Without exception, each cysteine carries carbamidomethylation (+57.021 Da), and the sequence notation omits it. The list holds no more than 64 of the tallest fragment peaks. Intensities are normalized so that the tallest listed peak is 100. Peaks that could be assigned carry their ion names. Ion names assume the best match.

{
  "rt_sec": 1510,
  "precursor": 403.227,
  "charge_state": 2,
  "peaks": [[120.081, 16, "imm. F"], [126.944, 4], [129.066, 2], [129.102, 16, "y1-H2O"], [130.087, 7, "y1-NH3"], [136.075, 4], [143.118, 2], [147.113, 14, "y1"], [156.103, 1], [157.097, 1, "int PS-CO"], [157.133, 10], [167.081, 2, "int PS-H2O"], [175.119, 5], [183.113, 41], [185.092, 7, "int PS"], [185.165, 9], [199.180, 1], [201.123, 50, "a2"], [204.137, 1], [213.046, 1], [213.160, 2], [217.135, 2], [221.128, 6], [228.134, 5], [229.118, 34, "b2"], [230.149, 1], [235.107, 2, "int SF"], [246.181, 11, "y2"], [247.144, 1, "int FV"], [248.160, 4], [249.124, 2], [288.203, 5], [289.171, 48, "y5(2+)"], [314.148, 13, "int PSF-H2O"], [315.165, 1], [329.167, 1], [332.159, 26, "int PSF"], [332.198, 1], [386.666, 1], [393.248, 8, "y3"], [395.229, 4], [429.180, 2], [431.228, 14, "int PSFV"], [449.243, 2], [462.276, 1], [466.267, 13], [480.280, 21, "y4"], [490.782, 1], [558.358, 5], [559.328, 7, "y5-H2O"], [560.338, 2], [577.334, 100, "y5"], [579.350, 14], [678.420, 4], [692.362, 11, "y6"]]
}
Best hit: LDPSFVK
Confidence: 99%
Calculated mass: 804.4382 Da
Intensity explained: 72%
Cleavages seen: 6 of 6

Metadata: The protease here was trypsin. MS2 fragmentation method: HCD.